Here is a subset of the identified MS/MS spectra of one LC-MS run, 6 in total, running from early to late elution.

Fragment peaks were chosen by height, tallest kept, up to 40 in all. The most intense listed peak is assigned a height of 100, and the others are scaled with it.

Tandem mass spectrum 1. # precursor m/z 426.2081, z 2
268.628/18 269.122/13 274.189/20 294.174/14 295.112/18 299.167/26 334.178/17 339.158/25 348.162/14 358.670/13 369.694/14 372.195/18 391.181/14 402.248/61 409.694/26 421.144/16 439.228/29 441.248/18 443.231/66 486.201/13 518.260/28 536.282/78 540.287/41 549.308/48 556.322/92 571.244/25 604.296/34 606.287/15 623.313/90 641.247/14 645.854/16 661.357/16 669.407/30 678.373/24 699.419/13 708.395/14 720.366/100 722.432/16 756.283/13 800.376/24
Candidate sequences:
1. MPSPYTR, 95%
Calculated mass: 850.4007 Da
Species: Caulobacter vibrioides
Neutral mass: 850.402 Da
Identified fragments:
439.228	y3
536.282	y4
606.287	y5-NH3
623.313	y5
720.366	y6

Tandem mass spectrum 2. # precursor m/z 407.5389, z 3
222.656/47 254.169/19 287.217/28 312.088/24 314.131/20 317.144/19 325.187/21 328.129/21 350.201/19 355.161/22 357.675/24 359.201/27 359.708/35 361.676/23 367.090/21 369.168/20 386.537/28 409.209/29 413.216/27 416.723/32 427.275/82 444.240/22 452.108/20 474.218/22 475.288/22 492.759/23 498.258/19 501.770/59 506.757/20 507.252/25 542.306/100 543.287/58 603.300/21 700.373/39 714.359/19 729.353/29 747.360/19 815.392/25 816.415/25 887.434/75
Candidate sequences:
1. AM[+15.9949]VADSADLRR, 90%
Calculated mass: 1219.5979 Da
Species: Caulobacter vibrioides
Neutral mass: 1219.595 Da
Identified fragments:
222.656	y3 2+
325.187	b4-CH4SO
350.201	y6-H2O 2+
359.201	y6 2+
416.723	y7 2+
427.275	y3-NH3
492.759	y9-H2O 2+
501.770	y9 2+
542.306	y4-NH3
700.373	y6-NH3
815.392	y7-NH3

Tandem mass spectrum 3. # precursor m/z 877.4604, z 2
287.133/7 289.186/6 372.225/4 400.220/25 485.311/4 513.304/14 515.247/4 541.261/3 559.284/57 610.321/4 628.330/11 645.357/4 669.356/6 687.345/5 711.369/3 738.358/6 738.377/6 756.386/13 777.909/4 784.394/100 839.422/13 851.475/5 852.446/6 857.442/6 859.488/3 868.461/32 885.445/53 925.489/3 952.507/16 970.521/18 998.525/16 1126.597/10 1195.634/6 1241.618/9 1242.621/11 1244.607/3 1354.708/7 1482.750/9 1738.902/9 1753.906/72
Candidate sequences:
1. ISAQIDQLTPQPTEGR, 99%
Calculated mass: 1752.9006 Da
Species: Caulobacter vibrioides
Neutral mass: 1752.906 Da
Identified fragments:
287.133	SAQ internal
372.225	a4
400.220	b4
485.311	a5
513.304	b5
559.284	y5
610.321	b6-H2O
628.330	b6
687.345	y6
738.377	b7-H2O
756.386	b7
784.394	y7
851.475	b8-H2O
852.446	b8-NH3
868.461	precursor-H2O 2+
885.445	y8
952.507	b9-H2O
970.521	b9
998.525	y9
1126.597	y10
1195.634	b11
1241.618	y11
1242.621	y11 iso1
1354.708	y12
1482.750	y13
1753.906	precursor

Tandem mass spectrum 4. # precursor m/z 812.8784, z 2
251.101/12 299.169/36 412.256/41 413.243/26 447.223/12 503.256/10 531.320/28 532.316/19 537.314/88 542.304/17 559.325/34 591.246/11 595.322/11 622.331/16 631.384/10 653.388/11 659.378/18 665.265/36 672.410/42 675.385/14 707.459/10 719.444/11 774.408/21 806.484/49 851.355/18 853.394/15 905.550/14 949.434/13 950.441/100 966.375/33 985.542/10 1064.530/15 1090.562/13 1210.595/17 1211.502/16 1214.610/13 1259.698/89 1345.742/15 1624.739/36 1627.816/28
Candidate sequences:
1. LGIEFVDWGC[+57.0215]SGER, 90%
Calculated mass: 1623.7351 Da
Species: Caulobacter vibrioides
Neutral mass: 1623.742 Da
Identified fragments:
413.243	b4
542.304	b5-H2O
631.384	a6
659.378	b6
665.265	y6
774.408	b7
851.355	y7
966.375	y8
1624.739	precursor
Probably co-isolated: DYSPQEVSAFILQK, 2+, precursor 812.91. Ions: b5 591.246, y6 719.444, y7 806.484, y8 905.550, y11 1259.698

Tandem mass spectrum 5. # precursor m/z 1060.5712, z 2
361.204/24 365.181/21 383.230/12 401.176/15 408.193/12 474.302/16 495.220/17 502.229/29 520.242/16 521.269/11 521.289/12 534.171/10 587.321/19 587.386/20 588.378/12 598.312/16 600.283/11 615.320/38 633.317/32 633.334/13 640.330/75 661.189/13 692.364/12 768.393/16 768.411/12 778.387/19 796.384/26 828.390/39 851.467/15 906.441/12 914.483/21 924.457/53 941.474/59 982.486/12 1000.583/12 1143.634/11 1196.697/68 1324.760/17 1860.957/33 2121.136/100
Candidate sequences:
1. MTSVTLYQPVGLEELQAIK, 90%
Calculated mass: 2119.1235 Da
Species: Caulobacter vibrioides
Neutral mass: 2119.128 Da
Identified fragments:
502.229	b5-H2O
520.242	b5
615.320	b6-H2O
633.334	b6
778.387	b7-H2O
796.384	b7
851.467	y15 2+
906.441	b8-H2O
924.457	b8
1000.583	y9
1196.697	y11
1324.760	y12
1860.957	b17

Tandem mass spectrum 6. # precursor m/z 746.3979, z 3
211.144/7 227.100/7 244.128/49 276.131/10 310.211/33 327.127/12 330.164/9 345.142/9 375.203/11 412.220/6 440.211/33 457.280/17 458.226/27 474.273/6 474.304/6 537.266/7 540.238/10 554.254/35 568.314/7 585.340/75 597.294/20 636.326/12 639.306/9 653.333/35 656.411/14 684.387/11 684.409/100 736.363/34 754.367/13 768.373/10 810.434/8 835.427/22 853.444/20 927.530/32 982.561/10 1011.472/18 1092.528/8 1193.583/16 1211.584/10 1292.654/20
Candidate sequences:
1. TLDGAPVDGGQVTVPLVFQVPQ, 90%
Calculated mass: 2236.1739 Da
Species: Caulobacter vibrioides
Neutral mass: 2236.172 Da
Identified fragments:
227.100	y2-NH3
244.128	y2
310.211	VPL internal
330.164	b3
375.203	VFQ internal
440.211	b5-H2O
457.280	PLVF internal
458.226	b5
474.273	VFQV internal
537.266	b6-H2O
554.254	PVDGGQ internal
585.340	PLVFQ internal
636.326	b7-H2O
684.409	PLVFQV internal
927.530	y8
1011.472	b11
1092.528	b12-H2O
1193.583	b13-H2O
1211.584	b13
1292.654	b14-H2O

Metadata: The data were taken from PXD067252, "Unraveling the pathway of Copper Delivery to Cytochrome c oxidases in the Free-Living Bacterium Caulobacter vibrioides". The biological source of the sample is Caulobacter vibrioides NA1000. Experimental condition: strain: NA1000; material: whole cells. Digestion was done with trypsin. Spectra from timsTOF Pro.